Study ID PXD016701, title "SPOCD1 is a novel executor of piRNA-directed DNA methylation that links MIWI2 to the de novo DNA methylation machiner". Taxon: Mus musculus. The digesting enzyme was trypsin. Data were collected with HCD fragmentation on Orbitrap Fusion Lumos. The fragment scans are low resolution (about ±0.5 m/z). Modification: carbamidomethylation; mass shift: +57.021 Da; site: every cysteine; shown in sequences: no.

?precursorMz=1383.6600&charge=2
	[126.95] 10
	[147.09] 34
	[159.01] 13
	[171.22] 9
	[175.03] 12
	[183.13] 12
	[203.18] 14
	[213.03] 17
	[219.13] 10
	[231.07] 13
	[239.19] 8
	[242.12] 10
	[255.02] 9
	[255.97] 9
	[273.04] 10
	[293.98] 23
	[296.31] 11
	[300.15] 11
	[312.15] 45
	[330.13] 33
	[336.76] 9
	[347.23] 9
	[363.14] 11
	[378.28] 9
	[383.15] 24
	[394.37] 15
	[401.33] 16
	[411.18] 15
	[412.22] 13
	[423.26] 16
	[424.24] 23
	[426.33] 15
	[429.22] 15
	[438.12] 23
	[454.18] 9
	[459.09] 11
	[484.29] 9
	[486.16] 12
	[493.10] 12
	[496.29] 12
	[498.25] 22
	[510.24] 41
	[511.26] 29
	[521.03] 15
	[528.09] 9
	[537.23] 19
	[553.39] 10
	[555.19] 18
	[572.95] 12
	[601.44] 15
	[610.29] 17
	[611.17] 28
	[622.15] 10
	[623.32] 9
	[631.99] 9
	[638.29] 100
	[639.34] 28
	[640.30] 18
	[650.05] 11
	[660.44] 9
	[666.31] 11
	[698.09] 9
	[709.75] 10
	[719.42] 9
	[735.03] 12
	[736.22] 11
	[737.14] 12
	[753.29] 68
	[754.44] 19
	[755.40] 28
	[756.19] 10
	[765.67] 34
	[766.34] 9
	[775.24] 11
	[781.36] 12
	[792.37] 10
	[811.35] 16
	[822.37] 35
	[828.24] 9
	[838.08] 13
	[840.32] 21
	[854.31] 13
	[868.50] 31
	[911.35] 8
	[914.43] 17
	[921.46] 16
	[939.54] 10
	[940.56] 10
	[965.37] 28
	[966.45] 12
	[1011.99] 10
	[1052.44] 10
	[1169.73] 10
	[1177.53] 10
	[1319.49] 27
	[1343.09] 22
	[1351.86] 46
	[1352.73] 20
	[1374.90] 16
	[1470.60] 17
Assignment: ETVVSGPLGVEDISPSM[Oxidation]SPDDKSFTR [secure, 99%]
Theoretical neutral mass: 2765.3066 Da | Neutral mass: 2765.305 Da | Order not shown by the fragments: E1-T2, S5-G9, E11-D12, S14-M17, F24-T25
Interpreted peaks: [(175.03, "y1"), (213.03, "b2-18"), (231.07, "b2"), (312.15, "b3-18"), (330.13, "b3"), (411.18, "b4-18"), (423.26, "y3"), (429.22, "b4"), (498.25, "b5-18"), (510.24, "y4"), (555.19, "b6-18"), (638.29, "y5"), (639.34, "y5 13C"), (753.29, "y6"), (754.44, "y6 13C"), (755.40, "a8"), (792.37, "y14^2+"), (822.37, "b9-18"), (840.32, "b9"), (868.50, "y7"), (914.43, "y16^2+"), (921.46, "b10-18"), (939.54, "b10"), (965.37, "y8"), (966.45, "y8 13C"), (1052.44, "y9"), (1169.73, "y22^2+"), (1470.60, "y13")]